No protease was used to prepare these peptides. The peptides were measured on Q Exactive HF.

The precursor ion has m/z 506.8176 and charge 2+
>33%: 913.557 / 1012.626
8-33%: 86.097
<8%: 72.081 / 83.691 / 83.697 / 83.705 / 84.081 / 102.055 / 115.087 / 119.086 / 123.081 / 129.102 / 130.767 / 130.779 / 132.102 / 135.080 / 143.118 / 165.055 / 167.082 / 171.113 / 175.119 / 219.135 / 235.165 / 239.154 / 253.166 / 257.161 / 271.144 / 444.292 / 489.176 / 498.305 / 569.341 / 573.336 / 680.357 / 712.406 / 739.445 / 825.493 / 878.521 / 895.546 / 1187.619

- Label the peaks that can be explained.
  444.292 -> y4, 573.336 -> y5, 171.113 -> b2, 569.341 -> b5, 739.445 -> b7, 895.546 -> b8, 257.161 -> y2-NH3, 712.406 -> y6-NH3, 825.493 -> y7-NH3, 878.521 -> b8-NH3, 143.118 -> a2, 498.305 -> prec-NH3++, 1012.626 -> prec, 72.081 -> immonium V, 86.097 -> immonium L/I, 102.055 -> immonium E

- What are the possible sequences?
  * GLIREGLRV [0.99]

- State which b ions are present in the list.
  b2, b5, b7 and b8.

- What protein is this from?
  BCL-6 corepressor (BCOR, Q6W2J9), residues 76 to 84.